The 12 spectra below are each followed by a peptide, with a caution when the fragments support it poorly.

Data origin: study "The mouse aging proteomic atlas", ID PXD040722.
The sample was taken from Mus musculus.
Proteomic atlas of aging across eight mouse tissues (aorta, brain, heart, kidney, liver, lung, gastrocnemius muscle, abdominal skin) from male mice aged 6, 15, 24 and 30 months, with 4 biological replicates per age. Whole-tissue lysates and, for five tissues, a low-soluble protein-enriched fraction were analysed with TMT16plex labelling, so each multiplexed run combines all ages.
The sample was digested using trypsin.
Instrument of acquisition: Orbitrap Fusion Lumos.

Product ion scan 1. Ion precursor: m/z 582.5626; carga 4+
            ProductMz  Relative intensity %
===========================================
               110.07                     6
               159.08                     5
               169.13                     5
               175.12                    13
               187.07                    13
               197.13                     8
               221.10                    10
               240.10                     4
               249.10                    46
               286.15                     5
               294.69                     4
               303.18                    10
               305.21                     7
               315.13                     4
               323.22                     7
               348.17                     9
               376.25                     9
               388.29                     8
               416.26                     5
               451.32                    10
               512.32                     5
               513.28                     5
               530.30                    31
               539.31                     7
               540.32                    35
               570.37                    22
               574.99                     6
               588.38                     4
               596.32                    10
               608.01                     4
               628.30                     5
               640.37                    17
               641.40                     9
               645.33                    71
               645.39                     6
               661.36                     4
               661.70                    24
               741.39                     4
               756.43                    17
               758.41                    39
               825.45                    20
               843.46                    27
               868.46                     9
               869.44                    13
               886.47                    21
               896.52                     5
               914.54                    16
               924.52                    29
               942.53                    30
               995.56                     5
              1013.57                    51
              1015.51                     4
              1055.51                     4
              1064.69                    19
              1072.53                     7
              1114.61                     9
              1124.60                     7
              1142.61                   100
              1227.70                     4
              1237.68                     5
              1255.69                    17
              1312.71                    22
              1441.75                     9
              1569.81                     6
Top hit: K[TMTpro]HADSVAELGEQIDNLQR, secure
Elemental formula: C92[13C]7H164N28[15N]2O34 | Theoretical neutral mass: 2326.2202 Da | Precursor mass error: +0.5 ppm | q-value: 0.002 | Neutral mass: 2326.221 Da
Fragment matches:
110.07,imm(H)
159.08,int(AD-CO)
175.12,y(1)
187.07,int(AD)
286.15,y(2)-NH3
303.18,y(2)
305.21,tag ion
315.13,int(GEQ)
416.26,y(3)
513.28,y(4)-NH3
530.30,y(4)
570.37,b(2)
628.30,y(5)-NH3
641.40,b(3)
645.33,y(5)
741.39,y(6)-NH3
756.43,b(4)
758.41,y(6)
825.45,b(5)-H2O
843.46,b(5)
868.46,y(7)-H2O
869.44,y(7)-NH3
886.47,y(7)
914.54,a(6)
924.52,b(6)-H2O
942.53,b(6)
995.56,b(7)-H2O
1013.57,b(7)
1015.51,y(8)
1055.51,y(9)-NH3
1072.53,y(9)
1114.61,a(8)
1124.60,b(8)-H2O
1142.61,b(8)
1227.70,a(9)
1237.68,b(9)-H2O
1255.69,b(9)
1312.71,b(10)
1441.75,b(11)
1569.81,b(12)

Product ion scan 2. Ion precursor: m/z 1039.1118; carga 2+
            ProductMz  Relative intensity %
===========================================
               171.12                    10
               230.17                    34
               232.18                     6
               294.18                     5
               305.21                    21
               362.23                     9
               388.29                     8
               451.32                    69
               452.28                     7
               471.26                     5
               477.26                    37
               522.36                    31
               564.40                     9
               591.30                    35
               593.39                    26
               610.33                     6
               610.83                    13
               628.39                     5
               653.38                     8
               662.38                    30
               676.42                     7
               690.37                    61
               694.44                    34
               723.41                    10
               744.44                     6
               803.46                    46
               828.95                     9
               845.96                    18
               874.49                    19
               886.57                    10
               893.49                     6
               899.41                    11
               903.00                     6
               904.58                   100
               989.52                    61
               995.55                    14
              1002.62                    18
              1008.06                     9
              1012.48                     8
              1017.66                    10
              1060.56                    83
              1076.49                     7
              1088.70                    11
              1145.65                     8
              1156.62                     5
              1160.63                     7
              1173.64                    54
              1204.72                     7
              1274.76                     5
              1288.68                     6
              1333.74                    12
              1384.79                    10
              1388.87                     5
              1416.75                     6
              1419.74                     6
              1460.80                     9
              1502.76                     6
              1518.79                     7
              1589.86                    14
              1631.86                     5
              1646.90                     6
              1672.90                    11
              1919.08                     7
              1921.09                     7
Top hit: [TMTpro]-GN[Deamidated]NVLADAIPITAAK[TMTpro], secure
Elemental formula: C80[13C]14H159N19[15N]4O28 | Theoretical neutral mass: 2076.2076 Da | Precursor mass error: +0.7 ppm | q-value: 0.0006 | From protein: Nebulin (Neb, A0A571BF58) | Neutral mass: 2076.209 Da
Fragment matches:
305.21,tag ion
362.23,b(1)
451.32,y(1)
477.26,b(2)
522.36,y(2)
591.30,b(3)
593.39,y(3)
662.38,a(4)
676.42,y(4)-H2O
690.37,b(4)
694.44,y(4)
803.46,b(5)
874.49,b(6)
886.57,y(6)-H2O
904.58,y(6)
989.52,b(7)
1017.66,y(7)
1060.56,b(8)
1088.70,y(8)
1145.65,a(9)
1156.62,b(9)-NH3
1173.64,b(9)
1274.76,y(10)

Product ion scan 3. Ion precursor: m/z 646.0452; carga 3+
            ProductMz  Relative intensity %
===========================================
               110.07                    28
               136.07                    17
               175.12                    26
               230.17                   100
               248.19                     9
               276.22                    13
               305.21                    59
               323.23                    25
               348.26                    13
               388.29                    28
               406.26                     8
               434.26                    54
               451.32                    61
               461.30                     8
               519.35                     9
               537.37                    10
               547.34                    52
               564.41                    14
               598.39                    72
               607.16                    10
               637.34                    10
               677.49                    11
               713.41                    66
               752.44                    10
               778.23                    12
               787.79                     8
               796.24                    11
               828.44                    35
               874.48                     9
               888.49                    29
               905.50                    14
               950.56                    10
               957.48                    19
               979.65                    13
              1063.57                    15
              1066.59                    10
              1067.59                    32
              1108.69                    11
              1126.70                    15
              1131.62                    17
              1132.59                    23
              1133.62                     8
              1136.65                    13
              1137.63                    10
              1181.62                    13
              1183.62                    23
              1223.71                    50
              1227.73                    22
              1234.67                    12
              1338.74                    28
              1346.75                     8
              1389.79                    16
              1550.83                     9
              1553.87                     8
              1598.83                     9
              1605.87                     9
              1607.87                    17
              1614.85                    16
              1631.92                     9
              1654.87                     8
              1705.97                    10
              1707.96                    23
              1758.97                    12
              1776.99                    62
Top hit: [TMTpro]-EIK[TMTpro]EN[Deamidated]DFK[TMTpro], secure
Elemental formula: C69[13C]21H145N13[15N]6O26 | Theoretical neutral mass: 1935.1135 Da | Precursor mass error: +0.2 ppm | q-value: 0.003 | From protein: Asporin (Aspn, Q99MQ4) | Neutral mass: 1935.114 Da
Fragment matches:
305.21,tag ion
406.26,a(1)
434.26,b(1)
451.32,y(1)
519.35,a(2)
547.34,b(2)
598.39,y(2)
713.41,y(3)
828.44,y(4)
957.48,y(5)
979.65,b(3)
1108.69,b(4)
1223.71,b(5)
1338.74,b(6)
1389.79,y(6)

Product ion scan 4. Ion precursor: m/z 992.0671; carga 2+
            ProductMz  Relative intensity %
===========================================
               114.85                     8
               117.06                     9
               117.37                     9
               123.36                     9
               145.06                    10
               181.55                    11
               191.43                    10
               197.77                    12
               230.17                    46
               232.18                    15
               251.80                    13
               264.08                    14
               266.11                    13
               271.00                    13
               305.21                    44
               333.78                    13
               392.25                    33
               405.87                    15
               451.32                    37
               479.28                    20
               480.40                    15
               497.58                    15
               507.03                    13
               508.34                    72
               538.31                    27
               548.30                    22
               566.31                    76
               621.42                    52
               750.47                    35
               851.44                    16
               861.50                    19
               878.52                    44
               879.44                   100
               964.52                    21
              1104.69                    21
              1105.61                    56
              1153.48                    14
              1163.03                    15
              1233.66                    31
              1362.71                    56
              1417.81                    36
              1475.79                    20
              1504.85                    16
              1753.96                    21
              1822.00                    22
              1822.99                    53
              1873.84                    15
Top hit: [TMTpro]-SSSPSEILQELGK[TMTpro], secure
Elemental formula: C74[13C]14H149N17[15N]4O29 | Theoretical neutral mass: 1982.1181 Da | Precursor mass error: +0.8 ppm | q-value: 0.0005 | From protein: Glutaminase kidney isoform, mitochondrial (Gls, D3Z7P3) | Neutral mass: 1982.120 Da
Fragment matches:
305.21,tag ion
392.25,b(1)
451.32,y(1)
479.28,b(2)
508.34,y(2)
538.31,a(3)
548.30,b(3)-H2O
566.31,b(3)
621.42,y(3)
750.47,y(4)
851.44,a(6)
861.50,y(5)-NH3
878.52,y(5)
879.44,b(6)
1104.69,y(7)
1105.61,b(8)
1233.66,b(9)
1362.71,b(10)
1417.81,y(10)
1475.79,b(11)
1504.85,y(11)

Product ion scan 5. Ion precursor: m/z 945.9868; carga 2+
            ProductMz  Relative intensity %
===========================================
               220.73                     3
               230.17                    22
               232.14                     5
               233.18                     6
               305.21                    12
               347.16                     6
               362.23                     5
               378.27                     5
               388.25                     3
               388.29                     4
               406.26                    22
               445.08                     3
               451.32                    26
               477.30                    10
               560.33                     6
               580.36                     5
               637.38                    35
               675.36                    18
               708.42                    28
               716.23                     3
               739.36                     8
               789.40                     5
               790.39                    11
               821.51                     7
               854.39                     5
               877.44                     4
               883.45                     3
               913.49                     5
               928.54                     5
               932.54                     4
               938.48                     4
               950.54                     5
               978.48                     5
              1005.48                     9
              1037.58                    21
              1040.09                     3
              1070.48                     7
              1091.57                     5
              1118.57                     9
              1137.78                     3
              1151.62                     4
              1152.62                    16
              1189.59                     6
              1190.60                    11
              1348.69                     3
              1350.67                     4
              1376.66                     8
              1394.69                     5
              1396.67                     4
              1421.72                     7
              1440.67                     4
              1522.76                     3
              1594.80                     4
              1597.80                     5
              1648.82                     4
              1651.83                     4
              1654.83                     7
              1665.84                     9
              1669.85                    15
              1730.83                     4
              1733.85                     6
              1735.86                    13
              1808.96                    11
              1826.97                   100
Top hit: [TMTpro]-TAM[Oxidation]DN[Deamidated]SEIAGEK[TMTpro], secure
Elemental formula: C66[13C]14H133N15[15N]4O30S | Theoretical neutral mass: 1889.9538 Da | Precursor mass error: +2.8 ppm | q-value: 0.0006 | From protein: MICOS complex subunit Mic60 (Immt, Q8CAQ8) | Neutral mass: 1889.959 Da
Fragment matches:
305.21,tag ion
378.27,a(1)
406.26,b(1)
451.32,y(1)
477.30,b(2)
560.33,b(3)-CH4SO
580.36,y(2)
637.38,y(3)
675.36,b(4)-CH4SO
708.42,y(4)
739.36,b(4)
790.39,b(5)-CH4SO
821.51,y(5)
854.39,b(5)
932.54,y(6)-H2O
950.54,y(6)
1037.58,y(7)
1152.62,y(8)
1350.67,y(10)-CH4SO
1396.67,y(10)-H2O

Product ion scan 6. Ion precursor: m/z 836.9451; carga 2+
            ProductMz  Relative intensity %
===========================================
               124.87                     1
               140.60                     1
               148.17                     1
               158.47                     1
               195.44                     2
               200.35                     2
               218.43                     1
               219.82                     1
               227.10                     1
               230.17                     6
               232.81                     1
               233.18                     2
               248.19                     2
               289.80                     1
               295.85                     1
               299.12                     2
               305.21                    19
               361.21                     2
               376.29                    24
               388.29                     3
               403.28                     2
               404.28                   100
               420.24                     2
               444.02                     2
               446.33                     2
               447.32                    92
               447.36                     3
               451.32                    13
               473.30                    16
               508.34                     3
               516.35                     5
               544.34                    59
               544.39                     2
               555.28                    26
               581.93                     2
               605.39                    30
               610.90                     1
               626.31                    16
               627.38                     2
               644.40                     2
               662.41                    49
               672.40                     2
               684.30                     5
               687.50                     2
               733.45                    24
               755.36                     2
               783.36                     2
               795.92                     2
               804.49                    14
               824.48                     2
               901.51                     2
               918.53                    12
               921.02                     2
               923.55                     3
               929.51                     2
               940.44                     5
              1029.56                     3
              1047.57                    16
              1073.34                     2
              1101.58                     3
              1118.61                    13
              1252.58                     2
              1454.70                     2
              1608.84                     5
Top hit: [+304.2071]-VC[+47.9847]AENAAGPGK[+304.2071], uncertain
Neutral mass: 1671.876 Da
Fragment matches:
305.21,tag ion
376.29,a(1)
404.28,b(1)
451.32,y(1)
508.34,y(2)
555.28,b(2)
605.39,y(3)
626.31,b(3)
644.40,y(4)-H2O
662.41,y(4)
733.45,y(5)
755.36,b(4)
804.49,y(6)
918.53,y(7)
940.44,b(6)
1029.56,y(8)-H2O
1047.57,y(8)
1101.58,y(9)-NH3
1118.61,y(9)
1252.58,y(10)-NH3

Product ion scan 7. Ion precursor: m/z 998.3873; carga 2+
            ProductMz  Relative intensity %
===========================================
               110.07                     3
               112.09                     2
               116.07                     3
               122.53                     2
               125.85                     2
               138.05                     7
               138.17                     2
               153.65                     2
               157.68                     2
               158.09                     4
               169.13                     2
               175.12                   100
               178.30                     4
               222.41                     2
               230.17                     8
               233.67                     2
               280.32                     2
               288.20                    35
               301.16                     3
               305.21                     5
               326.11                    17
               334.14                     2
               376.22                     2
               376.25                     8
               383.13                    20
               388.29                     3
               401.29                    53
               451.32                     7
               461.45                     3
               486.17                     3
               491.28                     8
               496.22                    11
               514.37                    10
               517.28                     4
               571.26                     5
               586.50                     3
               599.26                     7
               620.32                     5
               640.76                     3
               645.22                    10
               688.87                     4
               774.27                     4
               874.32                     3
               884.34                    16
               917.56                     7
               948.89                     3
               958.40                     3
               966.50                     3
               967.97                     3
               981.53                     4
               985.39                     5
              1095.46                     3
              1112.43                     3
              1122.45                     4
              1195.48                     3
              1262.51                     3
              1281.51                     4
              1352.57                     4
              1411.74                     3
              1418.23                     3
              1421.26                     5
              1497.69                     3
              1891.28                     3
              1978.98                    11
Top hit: [+304.2071]-ADEC[+45.9877]DTHTGAC[+45.9877]LGC[+47.9847]R, uncertain
Neutral mass: 1994.760 Da
Fragment matches:
110.07,imm(H)
112.09,imm(R-NH3)
158.09,y(1)-NH3
175.12,y(1)
305.21,tag ion
326.11,y(2)
376.25,b(1)
383.13,y(3)
491.28,b(2)
496.22,y(4)
620.32,b(3)
640.76,b(9)(2+)
645.22,y(5)
874.32,y(8)
884.34,b(5)
985.39,b(6)
1112.43,y(10)
1122.45,b(7)
1262.51,b(9)-H2O

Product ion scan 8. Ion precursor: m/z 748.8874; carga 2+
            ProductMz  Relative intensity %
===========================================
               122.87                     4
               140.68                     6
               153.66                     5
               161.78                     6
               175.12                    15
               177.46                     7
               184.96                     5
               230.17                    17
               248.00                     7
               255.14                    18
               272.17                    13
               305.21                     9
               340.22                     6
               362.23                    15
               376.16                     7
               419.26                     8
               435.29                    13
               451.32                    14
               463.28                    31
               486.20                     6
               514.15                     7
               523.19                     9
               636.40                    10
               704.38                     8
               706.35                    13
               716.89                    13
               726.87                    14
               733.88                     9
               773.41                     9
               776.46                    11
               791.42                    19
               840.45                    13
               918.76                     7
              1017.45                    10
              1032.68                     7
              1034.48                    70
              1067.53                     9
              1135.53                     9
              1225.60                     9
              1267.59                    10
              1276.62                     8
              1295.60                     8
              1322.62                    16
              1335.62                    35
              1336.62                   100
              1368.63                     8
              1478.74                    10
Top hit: [TMTpro]-GTPGSSP[Oxidation]YASPR, favoured
Neutral mass: 1495.760 Da
Fragment matches:
175.12,y(1)
255.14,y(2)-NH3
272.17,y(2)
305.21,tag ion
362.23,b(1)
435.29,a(2)
463.28,b(2)
704.38,b(5)
706.35,y(6)
773.41,b(6)-H2O
791.42,b(6)
1017.45,y(10)-NH3
1034.48,y(10)
1067.53,b(8)
1135.53,y(11)
1225.60,b(10)

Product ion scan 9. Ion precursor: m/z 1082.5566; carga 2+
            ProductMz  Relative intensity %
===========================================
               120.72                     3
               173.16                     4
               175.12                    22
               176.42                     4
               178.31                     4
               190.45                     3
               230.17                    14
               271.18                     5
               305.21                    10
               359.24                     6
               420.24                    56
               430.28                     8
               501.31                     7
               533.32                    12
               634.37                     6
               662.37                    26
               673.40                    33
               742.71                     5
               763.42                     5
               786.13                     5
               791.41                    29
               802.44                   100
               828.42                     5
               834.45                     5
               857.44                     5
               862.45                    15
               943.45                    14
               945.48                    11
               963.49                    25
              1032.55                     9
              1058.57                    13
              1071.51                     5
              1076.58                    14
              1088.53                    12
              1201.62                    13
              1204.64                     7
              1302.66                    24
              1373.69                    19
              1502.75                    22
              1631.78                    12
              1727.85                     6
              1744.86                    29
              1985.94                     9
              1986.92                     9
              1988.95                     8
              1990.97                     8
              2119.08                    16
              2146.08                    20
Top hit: [TMTpro]-LDTHPAM[Dioxidation]VTVLEM[Oxidation]GAAR, outside chance
Neutral mass: 2163.099 Da
Fragment matches:
175.12,y(1)
305.21,tag ion
533.32,b(2)
634.37,b(3)
862.45,y(8)
945.48,y(9)-H2O
963.49,y(9)
1201.62,b(8)
1302.66,b(9)
1631.78,y(15)

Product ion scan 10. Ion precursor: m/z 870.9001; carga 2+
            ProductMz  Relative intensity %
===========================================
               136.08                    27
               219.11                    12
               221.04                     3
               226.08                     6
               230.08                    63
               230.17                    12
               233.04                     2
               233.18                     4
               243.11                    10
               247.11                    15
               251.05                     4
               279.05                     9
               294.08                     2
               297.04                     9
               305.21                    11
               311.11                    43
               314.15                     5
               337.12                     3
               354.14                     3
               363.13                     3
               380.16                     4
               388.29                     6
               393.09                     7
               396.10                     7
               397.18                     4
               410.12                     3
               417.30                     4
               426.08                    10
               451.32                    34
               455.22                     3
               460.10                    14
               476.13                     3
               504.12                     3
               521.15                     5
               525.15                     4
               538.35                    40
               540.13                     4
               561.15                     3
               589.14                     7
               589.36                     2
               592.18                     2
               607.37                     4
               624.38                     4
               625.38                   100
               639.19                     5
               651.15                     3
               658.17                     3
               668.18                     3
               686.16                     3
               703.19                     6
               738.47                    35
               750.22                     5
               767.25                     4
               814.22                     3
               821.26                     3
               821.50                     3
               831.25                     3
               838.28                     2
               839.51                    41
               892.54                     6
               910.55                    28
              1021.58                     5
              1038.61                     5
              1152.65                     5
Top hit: YM[+15.9949]C[+45.9877]ENQATISSK[+304.2071], probable
From protein: Albumin (Alb, P07724) | Neutral mass: 1739.786 Da
Fragment matches:
136.08,imm(Y)
243.11,int(NQ)
247.11,b(2)-CH4SO
251.05,int(C[+45.9877]E-CO)
279.05,int(C[+45.9877]E)
297.04,int(M[+15.9949]C[+45.9877])
305.21,tag ion
311.11,b(2)
314.15,int(NQA)
393.09,int(C[+45.9877]EN)
396.10,b(3)-CH4SO
426.08,int(M[+15.9949]C[+45.9877]E)
451.32,y(1)
460.10,b(3)
521.15,int(C[+45.9877]ENQ)
525.15,b(4)-CH4SO
538.35,y(2)
540.13,int(M[+15.9949]C[+45.9877]EN)
561.15,a(4)
589.14,b(4)
607.37,y(3)-H2O
625.38,y(3)
639.19,b(5)-CH4SO
686.16,b(5)-NH3
703.19,b(5)
738.47,y(4)
767.25,b(6)-CH4SO
814.22,b(6)-NH3
821.50,y(5)-H2O
831.25,b(6)
838.28,b(7)-CH4SO
839.51,y(5)
892.54,y(6)-H2O
910.55,y(6)
1021.58,y(7)-NH3
1038.61,y(7)
1152.65,y(8)

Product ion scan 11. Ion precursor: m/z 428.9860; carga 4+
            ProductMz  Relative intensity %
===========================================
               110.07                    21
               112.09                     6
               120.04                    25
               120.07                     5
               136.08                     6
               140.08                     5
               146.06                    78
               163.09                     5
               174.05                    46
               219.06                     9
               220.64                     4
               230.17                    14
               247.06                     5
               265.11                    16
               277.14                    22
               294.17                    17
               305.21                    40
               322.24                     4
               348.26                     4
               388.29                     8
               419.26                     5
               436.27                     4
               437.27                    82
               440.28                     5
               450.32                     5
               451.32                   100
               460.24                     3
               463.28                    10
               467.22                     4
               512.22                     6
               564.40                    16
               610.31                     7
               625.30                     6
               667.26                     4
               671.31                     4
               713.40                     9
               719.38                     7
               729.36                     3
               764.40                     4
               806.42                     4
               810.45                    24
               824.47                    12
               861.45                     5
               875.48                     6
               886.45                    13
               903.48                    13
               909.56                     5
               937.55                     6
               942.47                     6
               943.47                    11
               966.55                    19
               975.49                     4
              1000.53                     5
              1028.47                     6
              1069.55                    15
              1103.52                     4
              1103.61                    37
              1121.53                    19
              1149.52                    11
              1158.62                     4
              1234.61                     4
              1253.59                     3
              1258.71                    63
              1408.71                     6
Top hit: [+304.2071]-DW[+3.9949]HRPC[+45.9877]LK[+304.2071], uncertain
Neutral mass: 1711.915 Da
Fragment matches:
110.07,imm(H)
112.09,imm(R-NH3)
305.21,tag ion
451.32,y(1)
564.40,y(2)
610.31,b(2)
713.40,y(3)
719.38,a(3)
729.36,b(3)-H2O
810.45,y(4)
875.48,a(4)
886.45,b(4)-NH3
903.48,b(4)
966.55,y(5)
1000.53,b(5)
1103.61,y(6)
1121.53,a(6)
1149.52,b(6)

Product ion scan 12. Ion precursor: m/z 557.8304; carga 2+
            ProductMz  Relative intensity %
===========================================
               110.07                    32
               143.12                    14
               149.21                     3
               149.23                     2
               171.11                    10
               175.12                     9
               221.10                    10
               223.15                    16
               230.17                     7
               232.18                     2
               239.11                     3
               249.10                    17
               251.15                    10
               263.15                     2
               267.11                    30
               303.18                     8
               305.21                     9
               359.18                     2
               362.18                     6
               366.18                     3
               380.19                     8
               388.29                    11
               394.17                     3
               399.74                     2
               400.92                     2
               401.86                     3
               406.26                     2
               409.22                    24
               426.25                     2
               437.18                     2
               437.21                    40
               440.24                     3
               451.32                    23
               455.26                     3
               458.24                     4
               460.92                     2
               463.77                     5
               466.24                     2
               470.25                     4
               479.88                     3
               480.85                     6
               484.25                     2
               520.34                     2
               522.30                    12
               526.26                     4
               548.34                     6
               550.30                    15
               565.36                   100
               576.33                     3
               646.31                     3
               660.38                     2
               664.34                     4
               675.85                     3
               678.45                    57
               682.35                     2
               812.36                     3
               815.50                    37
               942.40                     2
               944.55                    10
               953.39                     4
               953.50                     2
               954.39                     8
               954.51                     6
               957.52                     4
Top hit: AVEHINK[TMTpro], secure
Elemental formula: C43[13C]7H84N12[15N]2O14 | Theoretical neutral mass: 1113.6467 Da | Precursor mass error: -0.4 ppm | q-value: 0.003 | Neutral mass: 1113.646 Da
Fragment matches:
110.07,imm(H)
143.12,a(2)
171.11,b(2)
223.15,int(HI-CO)
239.11,int(EH-CO)
249.10,int(EH-H2O)
251.15,int(HI)
267.11,int(EH)
305.21,tag ion
362.18,int(EHI-H2O)
366.18,int(VEH)
380.19,int(EHI)
399.74,y(4)-NH3(2+)
409.22,a(4)
437.21,b(4)
451.32,y(1)
463.77,y(5)-H2O(2+)
522.30,a(5)
548.34,y(2)-NH3
550.30,b(5)
565.36,y(2)
664.34,b(6)
678.45,y(3)
815.50,y(4)
944.55,y(5)